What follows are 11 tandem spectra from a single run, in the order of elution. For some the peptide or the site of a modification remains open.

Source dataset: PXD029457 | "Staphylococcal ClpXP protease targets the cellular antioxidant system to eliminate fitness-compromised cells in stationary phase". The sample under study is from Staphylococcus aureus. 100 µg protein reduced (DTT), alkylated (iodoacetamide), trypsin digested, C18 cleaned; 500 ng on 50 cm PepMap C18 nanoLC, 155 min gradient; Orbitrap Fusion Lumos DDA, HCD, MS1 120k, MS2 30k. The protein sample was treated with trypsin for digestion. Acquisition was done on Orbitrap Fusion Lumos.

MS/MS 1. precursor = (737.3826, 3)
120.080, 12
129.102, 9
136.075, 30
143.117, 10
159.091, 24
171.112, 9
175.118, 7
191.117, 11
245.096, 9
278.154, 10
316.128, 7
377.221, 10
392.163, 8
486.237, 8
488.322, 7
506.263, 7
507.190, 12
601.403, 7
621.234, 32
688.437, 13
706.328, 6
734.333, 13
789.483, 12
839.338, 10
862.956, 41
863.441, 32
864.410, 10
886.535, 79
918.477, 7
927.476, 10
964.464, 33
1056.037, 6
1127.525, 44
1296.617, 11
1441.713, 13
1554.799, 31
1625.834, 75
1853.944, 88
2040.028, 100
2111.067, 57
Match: VAWEVALESESTPTSLVLTR, carrying a sodium ion in place of a proton (+21.982 Da) at an undetermined site
How sure: 90%
Not ruled out: none
What each peak is: 143.117 = a2; 159.091 = imm W; 171.112 = b2; 175.118 = y1; 316.128 = WE internal; 486.237 = b4; 488.322 = y4; 601.403 = y5; 688.437 = y6; 789.483 = y7; 862.956 = y16++; 886.535 = y8; 918.477 = y17-H2O++; 927.476 = y17++; 1056.037 = y19++; 1441.713 = y13; 1554.799 = y14; 1625.834 = y15; 1853.944 = y17; 2040.028 = y18; 2111.067 = y19

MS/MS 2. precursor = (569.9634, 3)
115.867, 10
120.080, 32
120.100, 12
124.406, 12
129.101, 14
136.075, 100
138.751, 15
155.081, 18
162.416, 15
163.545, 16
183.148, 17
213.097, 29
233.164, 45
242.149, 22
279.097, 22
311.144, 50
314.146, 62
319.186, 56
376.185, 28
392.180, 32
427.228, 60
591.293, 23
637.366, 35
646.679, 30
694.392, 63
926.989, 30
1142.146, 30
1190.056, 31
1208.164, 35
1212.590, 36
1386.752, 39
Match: FIDYLQAYGPIITGH
How sure: 90%
Not ruled out: none
Bond coverage: 6 of 14
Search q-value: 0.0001
What each peak is: 120.080 = imm F; 136.075 = imm Y; 155.081 = GP internal; 213.097 = y2; 233.164 = a2; 242.149 = LQ internal; 279.097 = DY internal; 314.146 = y3; 319.186 = y6++; 376.185 = b3; 392.180 = IDY internal; 427.228 = y4; 637.366 = y6; 694.392 = y7

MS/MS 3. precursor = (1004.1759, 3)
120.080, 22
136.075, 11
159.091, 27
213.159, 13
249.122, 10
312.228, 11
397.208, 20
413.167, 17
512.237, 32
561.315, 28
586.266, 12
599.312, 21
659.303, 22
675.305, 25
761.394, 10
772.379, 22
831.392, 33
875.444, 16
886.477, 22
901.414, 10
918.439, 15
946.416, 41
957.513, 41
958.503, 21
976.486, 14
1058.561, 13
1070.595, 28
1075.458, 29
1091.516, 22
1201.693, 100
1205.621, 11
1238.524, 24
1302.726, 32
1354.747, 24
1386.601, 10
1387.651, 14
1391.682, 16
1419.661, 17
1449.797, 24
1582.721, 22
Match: GATC(cam)TISNIGSAGGQWFTPVINHPEVAIL
How sure: 60%
Not ruled out: something else, 40%
What each peak is: 120.080 = imm F; 159.091 = imm W; 397.208 = PEVA internal; 561.315 = PVINH internal; 586.266 = b6-H2O; 901.414 = b9-NH3; 918.439 = b9; 1201.693 = y11; 1302.726 = y12; 1449.797 = y13

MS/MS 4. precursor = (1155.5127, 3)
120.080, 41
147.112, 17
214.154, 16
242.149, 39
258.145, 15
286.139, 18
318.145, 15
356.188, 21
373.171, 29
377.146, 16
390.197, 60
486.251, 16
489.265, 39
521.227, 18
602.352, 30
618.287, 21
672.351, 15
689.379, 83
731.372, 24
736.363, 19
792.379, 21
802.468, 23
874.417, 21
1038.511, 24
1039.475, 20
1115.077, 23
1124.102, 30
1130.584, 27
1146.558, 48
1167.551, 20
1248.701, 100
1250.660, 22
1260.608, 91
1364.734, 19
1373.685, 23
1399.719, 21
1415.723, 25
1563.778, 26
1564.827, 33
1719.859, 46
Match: LQNFDIDSDQM(ox)DDFFDQLNDNDISLVNEK at M+1
How sure: 90%
Not ruled out: none
Bond coverage: 13 of 28
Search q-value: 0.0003
What each peak is: 120.080 = imm F; 147.112 = y1; 214.154 = a2; 242.149 = b2; 258.145 = y2-H2O; 356.188 = b3; 373.171 = y3-NH3; 377.146 = NFD internal; 390.197 = y3; 489.265 = y4; 602.352 = y5; 618.287 = b5; 672.351 = y6-NH3; 689.379 = y6; 731.372 = b6; 802.468 = y7; 1146.558 = y10; 1260.608 = y11; 1373.685 = y12

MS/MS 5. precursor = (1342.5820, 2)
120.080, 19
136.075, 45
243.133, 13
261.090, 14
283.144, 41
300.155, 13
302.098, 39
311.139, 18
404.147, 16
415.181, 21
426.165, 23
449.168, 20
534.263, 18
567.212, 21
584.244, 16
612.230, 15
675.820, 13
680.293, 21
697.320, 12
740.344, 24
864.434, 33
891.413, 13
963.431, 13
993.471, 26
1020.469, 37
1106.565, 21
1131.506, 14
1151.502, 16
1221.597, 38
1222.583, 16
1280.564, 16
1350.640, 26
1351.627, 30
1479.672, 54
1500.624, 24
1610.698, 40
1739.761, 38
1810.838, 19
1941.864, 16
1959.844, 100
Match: YFDGELPAYQGPLHELDEEMEAM
How sure: 60%
Not ruled out: something else, 40%
What each peak is: 120.080 = imm F; 136.075 = imm Y; 283.144 = a2; 300.155 = GEL internal; 302.098 = DGE internal; 311.139 = b2; 415.181 = DGEL internal; 426.165 = b3; 449.168 = FDGE internal; 612.230 = b5; 1500.624 = y13; 1959.844 = y17

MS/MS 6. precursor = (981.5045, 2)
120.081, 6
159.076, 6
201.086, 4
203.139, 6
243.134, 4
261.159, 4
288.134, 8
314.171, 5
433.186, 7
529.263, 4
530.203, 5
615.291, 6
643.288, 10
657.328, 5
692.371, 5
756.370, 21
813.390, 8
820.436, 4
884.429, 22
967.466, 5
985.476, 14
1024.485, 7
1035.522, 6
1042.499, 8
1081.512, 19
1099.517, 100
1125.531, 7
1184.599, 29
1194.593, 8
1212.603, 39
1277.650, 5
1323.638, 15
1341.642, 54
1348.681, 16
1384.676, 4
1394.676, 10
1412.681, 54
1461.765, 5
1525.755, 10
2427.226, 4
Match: SM(ox)TGHLLGATGGIEAIFSAL
How sure: 98%
Not ruled out: none
Bond coverage: 13 of 19
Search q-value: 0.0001
What each peak is: 120.081 = imm F; 159.076 = TG internal; 201.086 = EA internal; 203.139 = y2; 243.134 = IE internal; 261.159 = IF internal; 314.171 = IEA internal; 530.203 = b5; 615.291 = a6; 643.288 = b6; 692.371 = b7-CH4SO; 756.370 = b7; 813.390 = b8; 820.436 = b9-CH4SO; 884.429 = b9; 967.466 = b10-H2O; 985.476 = b10; 1024.485 = b11-H2O; 1035.522 = b12-CH4SO; 1042.499 = b11; 1081.512 = b12-H2O; 1099.517 = b12; 1194.593 = b13-H2O; 1212.603 = b13; 1277.650 = b14-CH4SO; 1323.638 = b14-H2O; 1341.642 = b14; 1348.681 = b15-CH4SO; 1394.676 = b15-H2O; 1412.681 = b15; 1461.765 = b16-CH4SO; 1525.755 = b16

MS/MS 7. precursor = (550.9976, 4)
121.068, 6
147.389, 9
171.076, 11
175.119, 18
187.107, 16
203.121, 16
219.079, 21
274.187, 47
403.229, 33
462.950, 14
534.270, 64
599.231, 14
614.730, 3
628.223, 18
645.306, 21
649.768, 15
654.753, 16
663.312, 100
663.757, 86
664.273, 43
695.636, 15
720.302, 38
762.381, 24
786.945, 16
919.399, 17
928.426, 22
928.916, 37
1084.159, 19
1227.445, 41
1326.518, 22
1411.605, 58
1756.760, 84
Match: VDMVDDEELLELVEMEVR plus a calcium ion in place of two protons (+37.947 Da), site not determined
How sure: 90%
Not ruled out: none
What each peak is: 175.119 = y1; 187.107 = a2; 274.187 = y2; 403.229 = y3; 534.270 = y4; 645.306 = y5-H2O; 663.312 = y5; 762.381 = y6; 928.426 = y15++; 1326.518 = b11; 1756.760 = y14

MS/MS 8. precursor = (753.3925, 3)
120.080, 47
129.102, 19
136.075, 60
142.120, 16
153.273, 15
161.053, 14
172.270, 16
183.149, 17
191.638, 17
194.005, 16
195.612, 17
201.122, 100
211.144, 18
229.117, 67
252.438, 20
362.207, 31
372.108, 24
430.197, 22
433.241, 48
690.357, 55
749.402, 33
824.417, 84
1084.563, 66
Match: DILTTGAEPLYFLDYIATNK
How sure: 90%
Not ruled out: none
Bond coverage: 5 of 19
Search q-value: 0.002
What each peak is: 120.080 = imm F; 129.102 = y1-H2O; 136.075 = imm Y; 183.149 = PL-CO internal; 201.122 = a2; 211.144 = PL internal; 229.117 = b2; 362.207 = y3; 433.241 = y4; 824.417 = y7; 1084.563 = y9

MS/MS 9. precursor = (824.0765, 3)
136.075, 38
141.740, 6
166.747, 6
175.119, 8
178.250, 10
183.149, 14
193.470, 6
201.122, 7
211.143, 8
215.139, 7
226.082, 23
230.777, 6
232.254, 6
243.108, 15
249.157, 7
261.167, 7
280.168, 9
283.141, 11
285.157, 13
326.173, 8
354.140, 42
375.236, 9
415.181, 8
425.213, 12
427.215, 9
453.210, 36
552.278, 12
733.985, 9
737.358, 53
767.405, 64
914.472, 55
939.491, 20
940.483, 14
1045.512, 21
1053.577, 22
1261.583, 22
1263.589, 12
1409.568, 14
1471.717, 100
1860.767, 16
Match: GNAQ(-nh3)VVNAYVPLSEMFGYATSLR
How sure: 35%
Not ruled out: GN(-nh3)AQVVNAYVPLSEMFGYATSLR, 35%; something else, 30%
What each peak is (best match): 136.075 = imm Y; 175.119 = y1; 183.149 = PL-CO internal; 201.122 = LS internal; 211.143 = PL internal; 226.082 = b3-NH3; 243.108 = b3; 285.157 = VNA internal; 354.140 = b4; 375.236 = y3; 425.213 = a5; 427.215 = PLSE internal; 453.210 = b5; 552.278 = b6; 737.358 = b8; 767.405 = y7; 914.472 = y8; 1045.512 = y9; 1261.583 = y11; 1471.717 = y13

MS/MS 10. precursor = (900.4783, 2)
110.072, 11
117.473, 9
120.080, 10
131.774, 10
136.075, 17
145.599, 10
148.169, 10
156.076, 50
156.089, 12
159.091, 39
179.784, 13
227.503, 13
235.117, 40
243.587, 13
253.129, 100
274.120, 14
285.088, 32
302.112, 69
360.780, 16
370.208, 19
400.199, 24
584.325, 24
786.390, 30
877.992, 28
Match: WDIGYVLQQIALFPH
How sure: 85%
Not ruled out: something else, 15%
Bond coverage: 5 of 14
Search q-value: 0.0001
What each peak is: 110.072 = imm H; 120.080 = imm F; 136.075 = imm Y; 156.076 = y1; 159.091 = imm W; 235.117 = y2-H2O; 253.129 = y2; 274.120 = a2; 302.112 = b2; 370.208 = LQQ internal; 400.199 = y3; 584.325 = y5

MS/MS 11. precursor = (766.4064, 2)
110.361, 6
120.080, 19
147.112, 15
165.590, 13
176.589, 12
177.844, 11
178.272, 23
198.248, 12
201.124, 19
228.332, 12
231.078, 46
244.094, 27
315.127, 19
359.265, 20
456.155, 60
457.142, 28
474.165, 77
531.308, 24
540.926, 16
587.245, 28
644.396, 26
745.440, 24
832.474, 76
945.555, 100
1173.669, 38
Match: (fo)-MAQDIISTIGDLVK
How sure: 85%
Not ruled out: something else, 15%
Bond coverage: 10 of 13
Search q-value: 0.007
What each peak is: 147.112 = y1; 201.124 = IS internal; 231.078 = b2; 244.094 = QD internal; 315.127 = AQD internal; 359.265 = y3; 456.155 = b4-H2O; 457.142 = b4-NH3; 474.165 = b4; 531.308 = y5; 587.245 = b5; 644.396 = y6; 745.440 = y7; 832.474 = y8; 945.555 = y9; 1173.669 = y11